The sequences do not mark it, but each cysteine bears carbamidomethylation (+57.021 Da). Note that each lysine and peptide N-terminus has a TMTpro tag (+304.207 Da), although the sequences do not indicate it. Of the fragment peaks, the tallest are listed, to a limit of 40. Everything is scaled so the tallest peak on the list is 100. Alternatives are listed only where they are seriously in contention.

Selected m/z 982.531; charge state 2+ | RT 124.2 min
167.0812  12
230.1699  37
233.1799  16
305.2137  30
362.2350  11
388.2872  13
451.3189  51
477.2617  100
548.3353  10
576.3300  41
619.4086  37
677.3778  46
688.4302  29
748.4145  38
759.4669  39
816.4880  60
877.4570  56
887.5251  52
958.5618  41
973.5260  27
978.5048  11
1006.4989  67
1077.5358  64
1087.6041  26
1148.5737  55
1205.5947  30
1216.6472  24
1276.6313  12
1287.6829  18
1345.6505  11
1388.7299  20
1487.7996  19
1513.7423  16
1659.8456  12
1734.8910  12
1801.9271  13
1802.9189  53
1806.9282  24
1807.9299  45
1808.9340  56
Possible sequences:
1. GDVTAEEAAGAS(-18.01)PAK: very likely
PTMs: dehydration on S12
Molecular formula: C72[13C]14H140N18[15N]4O29
Calculated monoisotopic mass: 1963.0508 Da
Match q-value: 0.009
Measured neutral mass: 1963.047 Da
Assignments:
167.0812: int. S(-18.01)P
305.2137: whole tag
362.2350: b1
451.3189: y1
477.2617: b2
548.3353: a3
576.3300: b3
619.4086: y3
677.3778: b4
688.4302: y4
748.4145: b5
759.4669: y5
816.4880: y6
877.4570: b6
887.5251: y7
958.5618: y8
973.5260: parent-H2O++
978.5048: a7
1006.4989: b7
1077.5358: b8
1087.6041: y9
1148.5737: b9
1205.5947: b10
1216.6472: y10
1276.6313: b11
1287.6829: y11
1345.6505: b12
1388.7299: y12
1487.7996: y13
1513.7423: b14

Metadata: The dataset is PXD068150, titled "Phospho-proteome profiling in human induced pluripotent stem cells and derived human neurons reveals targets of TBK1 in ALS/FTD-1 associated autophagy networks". Source organism: Homo sapiens. The sample: method: TMTpro 18-plex, Orbitrap HCD MS2. For digestion, trypsin was used. Fragmentation = HCD.